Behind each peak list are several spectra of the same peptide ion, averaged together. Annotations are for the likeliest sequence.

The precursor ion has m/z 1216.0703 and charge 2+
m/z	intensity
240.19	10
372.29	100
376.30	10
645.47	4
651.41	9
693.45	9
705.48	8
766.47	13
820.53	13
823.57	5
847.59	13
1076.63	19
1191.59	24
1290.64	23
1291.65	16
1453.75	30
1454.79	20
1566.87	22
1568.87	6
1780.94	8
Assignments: [(372.29, "y3"), (1076.63, "y9"), (1191.59, "y10"), (1290.64, "y11"), (1453.75, "y12"), (1566.87, "y13"), (1780.94, "y15"), (651.41, "b6"), (766.47, "b7"), (847.59, "b8-18"), (1291.65, "y11+i"), (1454.79, "y12+i")]
Shortlist: {"SSTFEVDVLYVDTC[Carbamidomethyl]DSQIPQK": "strong"}
Modifications: carbamidomethylation on C14
Intensity explained: 82%
Cleavages seen: 8 of 20
Order taken from the database: S1-V6, T13-I18, P19-K21

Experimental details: The sample originates from Zea mays. Fragmentation technique: HCD. Fragment masses are of low resolution, good to about 0.5 m/z.